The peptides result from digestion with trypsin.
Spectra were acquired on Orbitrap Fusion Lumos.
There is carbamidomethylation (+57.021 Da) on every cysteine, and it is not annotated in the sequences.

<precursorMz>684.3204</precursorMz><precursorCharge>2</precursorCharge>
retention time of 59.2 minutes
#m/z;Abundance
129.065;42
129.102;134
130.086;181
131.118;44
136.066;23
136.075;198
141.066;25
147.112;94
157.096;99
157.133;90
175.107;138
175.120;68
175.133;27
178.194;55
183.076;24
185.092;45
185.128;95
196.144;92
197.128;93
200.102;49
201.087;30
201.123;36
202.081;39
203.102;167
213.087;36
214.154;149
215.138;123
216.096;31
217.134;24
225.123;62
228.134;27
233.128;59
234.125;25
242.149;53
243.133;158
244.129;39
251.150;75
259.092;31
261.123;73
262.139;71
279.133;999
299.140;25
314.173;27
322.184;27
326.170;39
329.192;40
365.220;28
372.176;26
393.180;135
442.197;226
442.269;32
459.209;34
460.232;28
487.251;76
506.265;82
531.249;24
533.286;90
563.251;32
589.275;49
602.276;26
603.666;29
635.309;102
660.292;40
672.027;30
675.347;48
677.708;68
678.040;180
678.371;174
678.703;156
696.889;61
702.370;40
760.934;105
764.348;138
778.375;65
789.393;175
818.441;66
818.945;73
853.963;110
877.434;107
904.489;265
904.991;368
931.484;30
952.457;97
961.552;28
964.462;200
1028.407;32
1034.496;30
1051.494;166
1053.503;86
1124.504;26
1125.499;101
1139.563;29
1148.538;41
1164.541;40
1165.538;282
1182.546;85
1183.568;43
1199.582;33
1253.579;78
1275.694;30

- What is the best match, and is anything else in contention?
  TTNSSLEEIMDK - near certain, 99%

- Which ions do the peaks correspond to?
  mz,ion
129.102,y1-H2O
130.086,y1-NH3
147.112,y1
175.107,a2
185.092,b2-H2O
203.102,b2
244.129,y2-H2O
262.139,y2
299.140,b3-H2O
372.176,internal LEE
393.180,y3
459.209,internal SLEE
506.265,y4
635.309,y5
764.348,y6
877.434,y7
964.462,y8
1051.494,y9
1165.538,y10

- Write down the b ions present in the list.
  b2.